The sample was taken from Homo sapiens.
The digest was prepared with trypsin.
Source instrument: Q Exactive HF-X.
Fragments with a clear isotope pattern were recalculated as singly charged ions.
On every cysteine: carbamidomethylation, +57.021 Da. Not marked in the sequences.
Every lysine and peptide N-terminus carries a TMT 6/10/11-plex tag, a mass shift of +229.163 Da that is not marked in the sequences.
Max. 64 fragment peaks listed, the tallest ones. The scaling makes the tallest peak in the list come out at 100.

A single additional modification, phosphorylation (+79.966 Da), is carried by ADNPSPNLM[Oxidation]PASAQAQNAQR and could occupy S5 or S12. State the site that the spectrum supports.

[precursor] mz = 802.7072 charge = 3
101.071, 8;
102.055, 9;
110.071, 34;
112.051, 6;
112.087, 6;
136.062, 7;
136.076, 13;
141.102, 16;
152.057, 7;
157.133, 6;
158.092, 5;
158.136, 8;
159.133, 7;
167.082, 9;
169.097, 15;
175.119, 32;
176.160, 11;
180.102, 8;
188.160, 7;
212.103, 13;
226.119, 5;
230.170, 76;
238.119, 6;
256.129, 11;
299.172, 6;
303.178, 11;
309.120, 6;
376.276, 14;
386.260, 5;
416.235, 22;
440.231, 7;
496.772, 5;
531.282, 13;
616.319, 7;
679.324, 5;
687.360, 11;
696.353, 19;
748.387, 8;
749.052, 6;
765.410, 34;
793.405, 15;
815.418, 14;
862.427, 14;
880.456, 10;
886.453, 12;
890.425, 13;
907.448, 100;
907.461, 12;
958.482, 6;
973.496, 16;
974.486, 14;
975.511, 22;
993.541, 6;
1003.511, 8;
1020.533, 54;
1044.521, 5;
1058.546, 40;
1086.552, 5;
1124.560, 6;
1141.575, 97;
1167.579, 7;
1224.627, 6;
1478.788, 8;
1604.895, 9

Site assignment: S5 (ADNPS[Phospho]PNLM[Oxidation]PASAQAQNAQR). The observation of y9+ at 973.496, y10+ at 1044.521 and y11+ at 1141.575 is consistent with S5 and inconsistent with S12.

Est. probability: 99%
Matched peaks: imm(Q) 101.071; imm(R-NH3) 112.087; int PA-CO 141.102; y1-NH3+ 158.092; int PA 169.097; y1+ 175.119; int NP 212.103; whole tag 230.170; int PAS-H2O 238.119; int PAS 256.129; y2+ 303.178; b2+ 416.235; y5+ 616.319; y6+ 687.360; b5-H3PO4+ 696.353; b6-H3PO4+ 793.405; y7+ 815.418; y8+ 886.453; b7-H3PO4+ 907.448; y9+ 973.496; b8-H3PO4+ 1020.533; y10+ 1044.521; y11-NH3+ 1124.560; y11+ 1141.575; b9-H3PO4+ 1167.579